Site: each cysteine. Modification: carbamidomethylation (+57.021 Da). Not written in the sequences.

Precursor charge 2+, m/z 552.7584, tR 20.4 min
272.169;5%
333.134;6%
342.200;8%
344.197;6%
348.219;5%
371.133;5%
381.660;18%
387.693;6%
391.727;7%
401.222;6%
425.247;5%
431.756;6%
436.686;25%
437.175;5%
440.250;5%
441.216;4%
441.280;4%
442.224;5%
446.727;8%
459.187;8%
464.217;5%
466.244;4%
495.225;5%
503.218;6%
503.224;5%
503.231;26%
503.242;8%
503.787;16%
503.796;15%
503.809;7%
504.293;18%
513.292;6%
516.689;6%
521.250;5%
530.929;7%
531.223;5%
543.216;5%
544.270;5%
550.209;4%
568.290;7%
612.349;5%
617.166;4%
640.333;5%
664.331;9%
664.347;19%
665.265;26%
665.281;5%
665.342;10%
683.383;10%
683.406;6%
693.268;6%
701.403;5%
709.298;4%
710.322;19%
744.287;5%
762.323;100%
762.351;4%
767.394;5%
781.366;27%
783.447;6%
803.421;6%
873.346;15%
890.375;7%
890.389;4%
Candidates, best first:
1. TLQPPES(ph)PR, 98%
Chemical formula: C44H74N13O18P | Explained intensity: 38% | Bond coverage: 4 of 8 | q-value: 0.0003 | From protein: Pleckstrin homology-like domain family B member 1 (PHLDB1, Q86UU1) | Taxon: Homo sapiens | Precursor neutral mass: 1103.502 Da | Order taken from the database: T1-L2, P5-S7, P8-R9
Ion assignments:
272.169;5% = y2
333.134;6% = y5 2+
342.200;8% = unassigned
344.197;6% = unassigned
348.219;5% = unassigned
371.133;5% = unassigned
381.660;18% = y6 2+
387.693;6% = unassigned
391.727;7% = unassigned
401.222;6% = unassigned
425.247;5% = unassigned
431.756;6% = unassigned
436.686;25% = y7-H2O 2+
437.175;5% = y7-NH3 2+
440.250;5% = b4
441.216;4% = unassigned
441.280;4% = unassigned
442.224;5% = unassigned
446.727;8% = unassigned
459.187;8% = unassigned
464.217;5% = unassigned
466.244;4% = unassigned
495.225;5% = unassigned
503.218;6% = unassigned
503.224;5% = unassigned
503.231;26% = unassigned
503.242;8% = unassigned
503.787;16% = unassigned
503.796;15% = unassigned
503.809;7% = unassigned
504.293;18% = unassigned
513.292;6% = unassigned
516.689;6% = unassigned
521.250;5% = unassigned
530.929;7% = unassigned
531.223;5% = unassigned
543.216;5% = unassigned
544.270;5% = unassigned
550.209;4% = y4-H2O
568.290;7% = unassigned
612.349;5% = unassigned
617.166;4% = unassigned
640.333;5% = unassigned
664.331;9% = unassigned
664.347;19% = y6-H3PO4
665.265;26% = y5
665.281;5% = unassigned
665.342;10% = unassigned
683.383;10% = unassigned
683.406;6% = unassigned
693.268;6% = unassigned
701.403;5% = unassigned
709.298;4% = unassigned
710.322;19% = unassigned
744.287;5% = unassigned
762.323;100% = y6
762.351;4% = unassigned
767.394;5% = unassigned
781.366;27% = unassigned
783.447;6% = unassigned
803.421;6% = unassigned
873.346;15% = y7-NH3
890.375;7% = y7
890.389;4% = unassigned

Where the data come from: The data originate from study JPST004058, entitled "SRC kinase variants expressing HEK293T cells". The sample was obtained from Homo sapiens. Experimental condition: strain: HEK293T; material: cell lysate; extract: TiO2 phosphopeptide enrichment. Protein digestion was performed with trypsin.